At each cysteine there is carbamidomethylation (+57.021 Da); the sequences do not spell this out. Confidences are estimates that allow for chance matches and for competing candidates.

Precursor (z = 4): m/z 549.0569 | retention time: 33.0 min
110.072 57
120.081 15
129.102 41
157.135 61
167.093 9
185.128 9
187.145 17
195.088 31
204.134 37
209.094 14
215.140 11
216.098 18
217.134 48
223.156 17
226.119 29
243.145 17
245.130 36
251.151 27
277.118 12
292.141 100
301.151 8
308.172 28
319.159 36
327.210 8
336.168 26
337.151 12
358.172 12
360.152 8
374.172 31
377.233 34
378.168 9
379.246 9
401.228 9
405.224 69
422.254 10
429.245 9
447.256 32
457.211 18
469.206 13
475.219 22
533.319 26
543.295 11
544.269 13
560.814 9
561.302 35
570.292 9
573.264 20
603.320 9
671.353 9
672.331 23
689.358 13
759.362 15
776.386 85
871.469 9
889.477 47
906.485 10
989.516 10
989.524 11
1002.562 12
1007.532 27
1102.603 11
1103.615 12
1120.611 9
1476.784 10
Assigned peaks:
y2 +GK	204.13
y3 +D	319.16
y4 +K	447.26
y5 +N	561.30
y6 +Q	689.36
y7 +S	776.39
y8 +L	889.48
y9 +L	1002.56
y10 +T	1103.62
y13 +PFE	1476.78
b2 +AL	185.13
y1-H2O	129.10
y3-H2O	301.15
y4-H2O	429.25
y5-H2O	543.30
y5-NH3	544.27
y6-H2O	671.35
y6-NH3	672.33
y7-NH3	759.36
y8-H2O	871.47
a2	157.14
internal PGH	292.14
internal GHL	308.17
internal NKD	358.17
internal PFE	374.17
internal FET	378.17
internal HLK	379.25
internal LPGH	405.22
internal PFET	475.22
internal PGHLK	533.32
imm(H)	110.07
imm(F)	120.08
First choice: ALPGHLKPFETLLSQNKDGK
Match probability: 0.99
Other candidates: none
Modified residues: none | Bonds covered: 11 of 19 | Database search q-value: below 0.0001 | Source protein: glutathione transferase (GSTP1, G1U9R0) | Residues: 348-367 | Precursor neutral mass: 2192.198 Da

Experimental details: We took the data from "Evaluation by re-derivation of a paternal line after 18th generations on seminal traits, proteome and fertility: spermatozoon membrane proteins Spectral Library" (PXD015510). The sample was prepared from Oryctolagus cuniculus cuniculus. The study asks whether 18 generations of selection for daily growth in a paternal rabbit line changed seminal traits, seminal plasma and sperm proteome, and fertility, comparing two groups re-derived from vitrified embryos. This dataset is the spectral library for spermatozoon membrane proteins, built from a pool of all membrane samples. Recorded for this sample: strain: paternal line R; material: spermatozoa. Protease for the digest: trypsin. What were the spectra measured on? TripleTOF 5600.